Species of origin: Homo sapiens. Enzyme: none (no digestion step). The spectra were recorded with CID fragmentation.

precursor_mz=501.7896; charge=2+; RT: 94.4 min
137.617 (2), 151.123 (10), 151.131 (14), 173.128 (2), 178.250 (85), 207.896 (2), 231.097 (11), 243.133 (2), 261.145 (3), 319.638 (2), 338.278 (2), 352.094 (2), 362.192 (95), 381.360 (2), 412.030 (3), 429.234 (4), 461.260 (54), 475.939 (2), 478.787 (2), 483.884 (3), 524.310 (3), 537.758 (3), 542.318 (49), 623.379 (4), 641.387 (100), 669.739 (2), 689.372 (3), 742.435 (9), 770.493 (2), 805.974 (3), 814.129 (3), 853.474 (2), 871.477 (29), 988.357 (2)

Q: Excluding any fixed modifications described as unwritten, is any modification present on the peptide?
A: Modifications to report: none.

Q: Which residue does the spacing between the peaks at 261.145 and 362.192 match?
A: The peaks are 101.047 apart, matching threonine (T) with residue mass 101.048.

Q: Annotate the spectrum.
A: 261.145 y2 +EI, 362.192 y3 +T, 461.260 y4 +V, 689.372 y6 +DI, 429.234 b4, 542.318 b5 +I, 641.387 b6 +V, 742.435 b7 +T, 871.477 b8 +E, 243.133 y2-H2O, 524.310 b5-H2O, 623.379 b6-H2O, 853.474 b8-H2O, 173.128 a2, 231.097 internal TE

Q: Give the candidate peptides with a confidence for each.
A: SLIDIVTEI (firm)

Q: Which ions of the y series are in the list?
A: y2, y3, y4 and y6.

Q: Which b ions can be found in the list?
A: b4, b5, b6, b7 and b8.

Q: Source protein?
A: Inositol hexakisphosphate kinase 2 (IP6K2, Q9UHH9), residues 412 to 420.

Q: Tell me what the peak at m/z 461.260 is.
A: The peak at m/z 461.260 is assigned to y4, which represents the last 4 residues (VTEI), charge 1+.